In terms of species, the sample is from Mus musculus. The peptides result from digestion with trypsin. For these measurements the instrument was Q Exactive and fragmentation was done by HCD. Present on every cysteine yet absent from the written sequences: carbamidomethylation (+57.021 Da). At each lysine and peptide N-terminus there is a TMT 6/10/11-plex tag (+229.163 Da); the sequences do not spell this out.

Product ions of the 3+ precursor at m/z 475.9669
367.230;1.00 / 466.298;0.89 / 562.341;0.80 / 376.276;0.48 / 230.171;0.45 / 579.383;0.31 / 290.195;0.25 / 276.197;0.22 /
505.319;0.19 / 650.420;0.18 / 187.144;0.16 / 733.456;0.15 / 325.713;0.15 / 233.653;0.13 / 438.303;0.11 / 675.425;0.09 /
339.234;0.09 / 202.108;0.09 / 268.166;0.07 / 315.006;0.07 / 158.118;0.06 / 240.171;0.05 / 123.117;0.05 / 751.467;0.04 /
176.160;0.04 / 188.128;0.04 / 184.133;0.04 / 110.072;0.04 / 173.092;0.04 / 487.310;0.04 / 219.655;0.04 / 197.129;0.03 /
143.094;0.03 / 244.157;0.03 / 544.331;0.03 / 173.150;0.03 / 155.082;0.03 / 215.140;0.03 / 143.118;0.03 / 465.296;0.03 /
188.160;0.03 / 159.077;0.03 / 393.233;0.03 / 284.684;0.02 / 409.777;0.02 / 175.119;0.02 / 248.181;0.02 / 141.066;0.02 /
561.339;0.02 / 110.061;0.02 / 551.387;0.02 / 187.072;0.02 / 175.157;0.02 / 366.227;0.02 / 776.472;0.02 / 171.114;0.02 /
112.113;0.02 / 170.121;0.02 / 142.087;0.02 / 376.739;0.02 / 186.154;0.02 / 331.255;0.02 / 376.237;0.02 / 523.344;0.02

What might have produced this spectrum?
HVLATLGEK (99%)

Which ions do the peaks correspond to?
  110.072 imm H
  143.118 internal LG-CO
  155.082 internal AT-H2O
  159.077 internal GE-CO
  171.114 internal LG
  173.092 internal AT
  187.072 internal GE
  187.144 internal TL-CO
  197.129 internal TL-H2O
  215.140 internal TL
  230.171 intact tag
  233.653 b2^2+
  244.157 y2-H2O^2+
  290.195 b3^2+
  325.713 b4^2+
  339.234 a1
  367.230 b1
  376.237 b5^2+
  376.276 y1
  438.303 a2
  466.298 b2
  487.310 y2-H2O
  505.319 y2
  544.331 y3-H2O
  551.387 a3
  562.341 y3
  579.383 b3
  650.420 b4
  675.425 y4
  733.456 b5-H2O
  751.467 b5
  776.472 y5

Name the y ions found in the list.
y1, y2, y3, y4 and y5.

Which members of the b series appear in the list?
b1, b2, b3, b4 and b5.

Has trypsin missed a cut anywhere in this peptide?
Count: 0.

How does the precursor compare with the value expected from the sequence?
The calculated value is m/z 475.9658, and the resulting error is +2.2 ppm.